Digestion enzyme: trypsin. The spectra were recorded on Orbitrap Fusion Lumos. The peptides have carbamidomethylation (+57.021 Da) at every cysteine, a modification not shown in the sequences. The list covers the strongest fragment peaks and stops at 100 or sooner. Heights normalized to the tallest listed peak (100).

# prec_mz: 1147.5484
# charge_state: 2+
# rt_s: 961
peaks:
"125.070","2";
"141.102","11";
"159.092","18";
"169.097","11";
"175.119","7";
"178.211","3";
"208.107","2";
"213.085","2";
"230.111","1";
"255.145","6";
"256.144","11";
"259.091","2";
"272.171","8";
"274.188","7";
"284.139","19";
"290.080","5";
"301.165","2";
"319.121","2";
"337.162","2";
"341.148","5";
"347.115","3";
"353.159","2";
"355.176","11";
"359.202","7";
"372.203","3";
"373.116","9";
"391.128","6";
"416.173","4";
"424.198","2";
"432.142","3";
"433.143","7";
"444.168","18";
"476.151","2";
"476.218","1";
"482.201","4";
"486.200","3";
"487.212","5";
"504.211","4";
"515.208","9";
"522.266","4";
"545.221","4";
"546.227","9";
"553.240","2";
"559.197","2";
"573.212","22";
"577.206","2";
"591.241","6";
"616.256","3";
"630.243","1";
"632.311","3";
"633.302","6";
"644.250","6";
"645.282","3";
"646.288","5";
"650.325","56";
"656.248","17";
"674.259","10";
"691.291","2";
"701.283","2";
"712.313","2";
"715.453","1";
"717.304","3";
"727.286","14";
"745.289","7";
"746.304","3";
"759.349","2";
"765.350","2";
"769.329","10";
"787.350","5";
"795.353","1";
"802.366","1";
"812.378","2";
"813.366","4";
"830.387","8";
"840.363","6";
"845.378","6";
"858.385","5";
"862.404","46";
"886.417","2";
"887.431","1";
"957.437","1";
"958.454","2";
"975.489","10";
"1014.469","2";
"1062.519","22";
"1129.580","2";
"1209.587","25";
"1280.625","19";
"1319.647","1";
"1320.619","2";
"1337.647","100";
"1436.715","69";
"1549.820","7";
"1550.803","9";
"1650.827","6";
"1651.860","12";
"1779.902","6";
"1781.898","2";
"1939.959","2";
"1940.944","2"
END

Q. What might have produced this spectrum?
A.
* APWCETIVGAFSLPDQYSPR, probability 0.99

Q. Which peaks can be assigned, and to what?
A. [(141.102, "a2+"), (159.092, "W immonium"), (169.097, "b2+"), (175.119, "y1+"), (213.085, "internal-PD"), (255.145, "y2-NH3+"), (256.144, "internal-PW-CO"), (272.171, "y2+"), (284.139, "internal-PW"), (290.080, "internal-CE"), (319.121, "internal-WC-CO"), (337.162, "b3-H2O+"), (341.148, "internal-PDQ"), (347.115, "internal-WC"), (355.176, "b3+"), (359.202, "y3+"), (373.116, "internal-CET-H2O"), (391.128, "internal-CET"), (444.168, "internal-PWC"), (487.212, "a4+"), (504.211, "internal-CETI"), (515.208, "b4+"), (522.266, "y4+"), (573.212, "internal-PWCE"), (577.206, "internal-WCET"), (591.241, "internal-PDQYS"), (616.256, "a5+"), (632.311, "y5-H2O+"), (633.302, "y5-NH3+"), (644.250, "b5+"), (650.325, "y5+"), (674.259, "internal-PWCET"), (717.304, "a6+"), (727.286, "b6-H2O+"), (745.289, "b6+"), (765.350, "y6+"), (830.387, "a7+"), (840.363, "b7-H2O+"), (845.378, "y7-NH3+"), (858.385, "b7+"), (862.404, "y7+"), (958.454, "y8-NH3+"), (975.489, "y8+"), (1014.469, "b9+"), (1062.519, "y9+"), (1209.587, "y10+"), (1280.625, "y11+"), (1319.647, "y12-H2O+"), (1320.619, "y12-NH3+"), (1337.647, "y12+"), (1436.715, "y13+"), (1779.902, "y16+")]

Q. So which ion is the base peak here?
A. That peak, m/z 1337.647, is y12+: the last 12 residues (GAFSLPDQYSPR), charge 1+.

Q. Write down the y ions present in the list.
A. y1, y2, y3, y4, y5, y6, y7, y8, y9, y10, y11, y12, y13 and y16.

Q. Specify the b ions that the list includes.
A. b2, b3, b4, b5, b6, b7 and b9.

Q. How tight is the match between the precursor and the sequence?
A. m/z (calc) = 1147.5492; error = -0.7 ppm.